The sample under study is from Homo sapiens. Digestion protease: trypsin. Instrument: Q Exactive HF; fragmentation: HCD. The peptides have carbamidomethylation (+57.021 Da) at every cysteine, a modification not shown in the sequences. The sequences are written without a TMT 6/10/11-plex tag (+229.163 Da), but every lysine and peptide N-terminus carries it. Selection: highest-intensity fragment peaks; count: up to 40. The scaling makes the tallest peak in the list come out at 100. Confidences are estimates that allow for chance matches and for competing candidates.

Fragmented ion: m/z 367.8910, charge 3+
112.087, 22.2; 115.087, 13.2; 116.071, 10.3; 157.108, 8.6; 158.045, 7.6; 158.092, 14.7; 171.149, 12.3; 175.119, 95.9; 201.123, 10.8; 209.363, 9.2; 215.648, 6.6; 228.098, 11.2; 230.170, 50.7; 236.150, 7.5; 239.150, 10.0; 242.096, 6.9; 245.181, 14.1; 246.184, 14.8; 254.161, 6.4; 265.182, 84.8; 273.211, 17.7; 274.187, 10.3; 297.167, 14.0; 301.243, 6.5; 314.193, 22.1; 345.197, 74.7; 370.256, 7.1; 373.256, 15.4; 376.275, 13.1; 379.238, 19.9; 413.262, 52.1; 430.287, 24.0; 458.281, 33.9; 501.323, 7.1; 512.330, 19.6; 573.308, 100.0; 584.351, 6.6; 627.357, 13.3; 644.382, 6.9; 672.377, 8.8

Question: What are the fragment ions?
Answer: 175.119 y1 +R, 430.287 y3 +VR, 215.648 y3^2+, 265.182 y4^2+ +V, 644.382 y5 +D, 379.238 y6^2+ +L, 345.197 b1 +D, 458.281 b2 +L, 573.308 b3 +D, 672.377 b4 +V, 157.108 y1-18, 158.092 y1-17, 314.193 y2-17, 413.262 y3-17, 512.330 y4-17, 627.357 y5-17, 112.087 Imm-R-17, 230.170 cleaved tag

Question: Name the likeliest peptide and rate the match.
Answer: DLDVVRR
Confidence: secure

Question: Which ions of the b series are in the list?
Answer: b1, b2, b3 and b4.

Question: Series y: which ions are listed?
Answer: y1, y3, y4, y5 and y6.

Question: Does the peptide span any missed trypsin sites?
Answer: Missed cleavage count: 1; located after R6.